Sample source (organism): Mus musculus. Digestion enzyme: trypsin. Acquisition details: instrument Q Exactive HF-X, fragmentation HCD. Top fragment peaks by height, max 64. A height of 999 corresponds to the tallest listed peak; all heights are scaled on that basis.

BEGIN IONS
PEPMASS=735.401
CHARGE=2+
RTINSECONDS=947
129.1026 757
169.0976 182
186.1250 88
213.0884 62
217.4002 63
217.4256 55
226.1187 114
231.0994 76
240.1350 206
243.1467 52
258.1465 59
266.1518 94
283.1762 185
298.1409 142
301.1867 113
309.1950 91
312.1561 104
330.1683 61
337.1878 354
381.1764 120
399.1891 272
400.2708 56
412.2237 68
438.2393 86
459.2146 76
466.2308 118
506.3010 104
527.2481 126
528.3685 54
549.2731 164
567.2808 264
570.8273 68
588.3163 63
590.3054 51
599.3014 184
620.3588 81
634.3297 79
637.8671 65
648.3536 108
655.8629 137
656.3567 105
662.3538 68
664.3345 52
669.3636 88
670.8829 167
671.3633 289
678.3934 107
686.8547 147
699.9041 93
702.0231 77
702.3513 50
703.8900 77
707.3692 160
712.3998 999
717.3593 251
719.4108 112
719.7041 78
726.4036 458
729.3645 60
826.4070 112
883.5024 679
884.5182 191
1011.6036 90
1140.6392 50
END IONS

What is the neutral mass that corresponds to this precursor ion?
1468.787 Da, the result of (m/z minus 1.00728) times 2.

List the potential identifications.
1. ETVEKPEEKPRK (prob. 99%)

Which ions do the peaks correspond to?
400.27: y3 +PRK; 528.37: y4 +K; 883.50: y7 +PEE; 1011.60: y8 +K; 506.30: y8^2; 1140.64: y9 +E; 570.83: y9^2; 620.36: y10^2 +V; 670.88: y11^2 +T; 231.10: b2 +ET; 330.17: b3 +V; 459.21: b4 +E; 662.35: b11^2; 129.10: y1-18; 213.09: b2-18; 312.16: b3-18; 726.40: precursor-18^2